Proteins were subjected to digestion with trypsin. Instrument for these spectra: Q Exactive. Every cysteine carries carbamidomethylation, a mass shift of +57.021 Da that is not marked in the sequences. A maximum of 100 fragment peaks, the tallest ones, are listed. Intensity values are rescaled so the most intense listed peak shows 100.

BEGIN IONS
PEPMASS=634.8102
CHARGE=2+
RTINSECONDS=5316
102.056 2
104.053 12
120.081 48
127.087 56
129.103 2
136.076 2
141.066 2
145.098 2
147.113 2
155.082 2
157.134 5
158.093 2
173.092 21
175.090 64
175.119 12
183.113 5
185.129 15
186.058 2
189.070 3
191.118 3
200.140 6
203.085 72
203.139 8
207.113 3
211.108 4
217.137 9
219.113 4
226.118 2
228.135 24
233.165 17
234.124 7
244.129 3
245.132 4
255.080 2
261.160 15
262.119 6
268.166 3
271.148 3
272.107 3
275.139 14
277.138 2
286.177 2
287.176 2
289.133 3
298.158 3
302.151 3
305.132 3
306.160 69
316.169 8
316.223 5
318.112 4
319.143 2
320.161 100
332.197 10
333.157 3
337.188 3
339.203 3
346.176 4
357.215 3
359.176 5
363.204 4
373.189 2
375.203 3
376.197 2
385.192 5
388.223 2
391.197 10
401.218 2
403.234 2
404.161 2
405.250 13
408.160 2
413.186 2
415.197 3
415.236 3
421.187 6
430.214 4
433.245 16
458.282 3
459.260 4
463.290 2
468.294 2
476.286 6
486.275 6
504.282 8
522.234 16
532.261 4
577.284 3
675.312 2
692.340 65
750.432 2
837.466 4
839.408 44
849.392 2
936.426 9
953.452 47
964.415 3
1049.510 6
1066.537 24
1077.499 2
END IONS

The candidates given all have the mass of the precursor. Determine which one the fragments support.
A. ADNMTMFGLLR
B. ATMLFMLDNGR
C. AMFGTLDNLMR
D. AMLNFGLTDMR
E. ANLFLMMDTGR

Chosen: D (AMLNFGLTDMR). Matching the b and y ions to the spectrum gives 2 for A, 2 for B, 4 for C, 12 for D and 2 for E.

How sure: 99%
Peak annotations: 175.12 (y1); 306.16 (y2); 421.19 (y3); 522.23 (y4); 692.34 (y6); 839.41 (y7); 953.45 (y8); 1066.54 (y9); 203.09 (b2); 316.17 (b3); 430.21 (b4); 577.28 (b5); 158.09 (y1-NH3); 289.13 (y2-NH3); 404.16 (y3-NH3); 675.31 (y6-NH3); 936.43 (y8-NH3); 1049.51 (y9-NH3); 298.16 (b3-H2O); 413.19 (b4-NH3); 175.09 (a2); 200.14 (int(LN-CO)); 217.14 (int(ML-CO)); 228.14 (int(LN)); 234.12 (int(NF-CO)); 245.13 (int(ML)); 262.12 (int(NF)); 319.14 (int(NFG)); 359.18 (int(MLN)); 375.20 (int(LNF)); 104.05 (imm. M); 120.08 (imm. F)